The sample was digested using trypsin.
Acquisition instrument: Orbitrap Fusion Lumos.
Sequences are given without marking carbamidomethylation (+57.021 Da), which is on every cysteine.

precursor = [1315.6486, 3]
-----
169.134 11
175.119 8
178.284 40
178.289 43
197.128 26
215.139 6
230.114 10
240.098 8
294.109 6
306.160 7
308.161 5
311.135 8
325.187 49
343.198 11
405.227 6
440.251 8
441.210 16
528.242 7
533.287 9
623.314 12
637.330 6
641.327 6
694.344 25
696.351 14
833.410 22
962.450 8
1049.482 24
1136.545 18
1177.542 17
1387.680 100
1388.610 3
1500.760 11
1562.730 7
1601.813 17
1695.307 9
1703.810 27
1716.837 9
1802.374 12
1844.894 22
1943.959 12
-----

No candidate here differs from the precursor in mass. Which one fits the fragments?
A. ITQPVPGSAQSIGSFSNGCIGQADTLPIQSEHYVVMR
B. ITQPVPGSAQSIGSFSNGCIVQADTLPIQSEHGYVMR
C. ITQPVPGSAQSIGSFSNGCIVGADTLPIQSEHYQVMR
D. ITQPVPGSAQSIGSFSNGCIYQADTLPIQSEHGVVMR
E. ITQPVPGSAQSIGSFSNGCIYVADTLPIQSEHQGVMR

Candidate C, ITQPVPGSAQSIGSFSNGCIVGADTLPIQSEHYQVMR.

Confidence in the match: near certain
Assignments:
- y11, 1387.680
- b3-H2O, 325.187
- y32(2+), 1703.810
- b2-H2O, 197.128
- y11(2+), 694.344
- y8, 1049.482
- y16, 1844.894
- y6, 833.410
- y9, 1177.542
- y13, 1601.813
- internal PGSAQ, 441.210
- y5, 696.351
- y17, 1943.959
- b3, 343.198
- y12, 1500.760
- internal TQ, 230.114
- y32-NH3(2+), 1695.307
- y14, 1716.837
- y4, 533.287
- b4, 440.251
- y1, 175.119
- y7, 962.450
- y2, 306.160
- internal PGSAQS, 528.242
- y3, 405.227
- b2, 215.139